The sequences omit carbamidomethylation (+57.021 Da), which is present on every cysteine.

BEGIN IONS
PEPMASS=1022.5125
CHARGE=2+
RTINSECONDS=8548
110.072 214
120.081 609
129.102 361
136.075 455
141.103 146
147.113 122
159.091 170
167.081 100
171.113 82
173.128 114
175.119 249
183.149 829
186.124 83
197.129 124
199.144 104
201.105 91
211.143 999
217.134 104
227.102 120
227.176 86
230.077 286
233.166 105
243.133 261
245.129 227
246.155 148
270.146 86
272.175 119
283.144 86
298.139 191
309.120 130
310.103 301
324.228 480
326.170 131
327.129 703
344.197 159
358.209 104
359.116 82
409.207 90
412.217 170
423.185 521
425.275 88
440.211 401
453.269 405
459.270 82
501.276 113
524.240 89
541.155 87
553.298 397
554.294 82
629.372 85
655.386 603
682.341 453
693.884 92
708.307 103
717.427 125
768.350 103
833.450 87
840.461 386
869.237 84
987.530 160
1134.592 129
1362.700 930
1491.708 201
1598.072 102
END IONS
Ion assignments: 211.14 (internal PL); 1362.70 (y12); 183.15 (internal PL-CO); 327.13 (b3); 120.08 (immonium F); 655.39 (y6); 423.19 (b4-NH3); 324.23 (internal PLL); 682.34 (b6); 453.27 (internal PLLE); 440.21 (b4); 553.30 (b5); 840.46 (y8); 310.10 (b3-NH3); 230.08 (b2); 243.13 (internal LE); 175.12 (y1); 412.22 (a4); 987.53 (y9); 246.16 (y2); 326.17 (internal DPL); 309.12 (b3-H2O); 1134.59 (y10); 197.13 (internal PV); 227.10 (internal EP); 227.18 (internal LL); 459.27 (y4); 171.11 (internal VA)
Peptide: NDPLLEPMFFGQPVNVAR, firm, 99%
PTMs: none | Formula: C93H142N24O26S | Precursor error: -7.0 ppm | Intensity explained: 68% | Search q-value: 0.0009 | Residues whose order the peaks leave open: N1-D2, P7-M8, G11-Q12, P13-V14, N15-V16

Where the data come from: Proteins were cut into peptides with trypsin. Instrument: Q Exactive (fragmentation by HCD).